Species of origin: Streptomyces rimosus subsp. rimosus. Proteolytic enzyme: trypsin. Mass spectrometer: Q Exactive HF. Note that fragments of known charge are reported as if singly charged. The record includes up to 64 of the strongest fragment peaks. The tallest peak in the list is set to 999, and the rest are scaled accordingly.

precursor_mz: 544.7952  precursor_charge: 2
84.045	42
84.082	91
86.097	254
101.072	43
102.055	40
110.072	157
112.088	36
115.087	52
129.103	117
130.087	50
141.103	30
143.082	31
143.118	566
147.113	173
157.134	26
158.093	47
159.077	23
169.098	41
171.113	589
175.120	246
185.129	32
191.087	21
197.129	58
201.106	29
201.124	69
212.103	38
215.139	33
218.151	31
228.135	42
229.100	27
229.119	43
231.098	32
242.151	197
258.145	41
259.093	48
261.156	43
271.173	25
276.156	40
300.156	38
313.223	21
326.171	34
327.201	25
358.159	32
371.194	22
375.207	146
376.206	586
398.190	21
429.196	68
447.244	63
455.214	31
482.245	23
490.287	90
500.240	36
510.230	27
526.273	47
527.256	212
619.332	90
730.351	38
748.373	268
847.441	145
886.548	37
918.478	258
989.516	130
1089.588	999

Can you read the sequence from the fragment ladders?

Taking the precursor at m/z 544.7952 with its charge of 2+, we get a neutral mass of 1087.576 Da.

y ladder, starting at 19.018 for water plus a proton, read from the C-terminus:
y1 147.113: +128.095 = K
y2 276.156: +129.043 = E
y4 490.287: +214.131 = a gap, perhaps L/I + T
y5 619.332: +129.045 = E
y6 748.373: +129.041 = E
y7 847.441: +99.068 = V
y8 918.478: +71.037 = A
y9 989.516: +71.038 = A
From the end of the y ladder to the whole peptide (MH+): 99.07 = V

Beginning at a proton (1.007), read the b ions from the N-terminus:
b2 171.113: +170.106 = a gap, perhaps A + V, or G + L/I
b3 242.151: +71.038 = A

Sequence with mass gaps: VAAVEE[214.131 Da]EK.

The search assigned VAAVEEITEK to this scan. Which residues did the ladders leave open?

The gap of 214.131 is IT, calculated 214.132.
The whole peptide comes to 1087.576 Da, against 1087.576 measured.

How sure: confident
Assigned peaks: 84.045 is Imm-E-H2O; 84.082 is Imm-K-NH3; 86.097 is Imm-L/I; 102.055 is Imm-E; 115.087 is internal-AA-CO; 129.103 is y(1)-H2O; 130.087 is y(1)-NH3; 143.082 is internal-AA; 143.118 is a(2); 147.113 is y(1); 171.113 is b(2); 197.129 is internal-IT-H2O; 201.124 is internal-VE-CO; 215.139 is internal-IT; 229.119 is internal-VE; 231.098 is internal-TE; 242.151 is b(3); 258.145 is y(2)-H2O; 259.093 is internal-EE; 276.156 is y(2); 300.156 is internal-AVE; 358.159 is internal-VEE; 371.194 is internal-AAVE; 429.196 is internal-AVEE; 490.287 is y(4); 619.332 is y(5); 748.373 is y(6); 847.441 is y(7); 918.478 is y(8); 989.516 is y(9)